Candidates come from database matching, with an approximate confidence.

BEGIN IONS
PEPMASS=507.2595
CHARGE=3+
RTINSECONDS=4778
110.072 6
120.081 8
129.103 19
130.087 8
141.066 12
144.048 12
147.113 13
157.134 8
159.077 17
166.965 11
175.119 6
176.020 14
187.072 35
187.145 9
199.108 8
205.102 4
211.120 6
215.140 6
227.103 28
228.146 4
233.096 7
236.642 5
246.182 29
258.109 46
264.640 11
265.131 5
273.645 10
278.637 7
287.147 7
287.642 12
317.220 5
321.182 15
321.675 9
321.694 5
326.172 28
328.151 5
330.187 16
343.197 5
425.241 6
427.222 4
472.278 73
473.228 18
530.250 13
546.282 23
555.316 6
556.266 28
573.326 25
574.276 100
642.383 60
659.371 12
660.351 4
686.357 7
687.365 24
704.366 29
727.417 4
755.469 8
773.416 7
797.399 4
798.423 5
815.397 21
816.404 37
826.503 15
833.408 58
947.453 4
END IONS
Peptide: ARMNTLEMTPEVK
Est. probability: 99%
Alternatives: none
Modifications: none | Calculated mass: 1518.7534 Da | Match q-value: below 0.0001 | Protein match: Heme oxygenase 1 (Hmox1, P14901) | Measured neutral mass: 1518.757 Da | Residues the ladder does not order: A1-R2, M3-N4, P10-E11
Fragment annotation: y1-H2O 129.103; y1-NH3 130.087; y1 147.113; int(TL-CO) 187.145; int(TP) 199.108; int(MT-CO) 205.102; b2-NH3 211.120; int(TL) 215.140; int(PE) 227.103; b2 228.146; int(MT) 233.096; y4++ 236.642; y2 246.182; b5-H2O++ 278.637; b5++ 287.642; int(PEV) 326.172; int(TPE) 328.151; int(TPEV) 427.222; y4 472.278; b4 473.228; a5 546.282; y5-H2O 555.316; b5-H2O 556.266; y5 573.326; b5 574.276; a6 659.371; y6-H2O 686.357; b6 687.365; y6 704.366; y7-H2O 815.397; b7 816.404; y7 833.408; b8 947.453

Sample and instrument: Sample organism: Mus musculus. Proteolytic enzyme: trypsin. Instrument and fragmentation method: Q Exactive, HCD.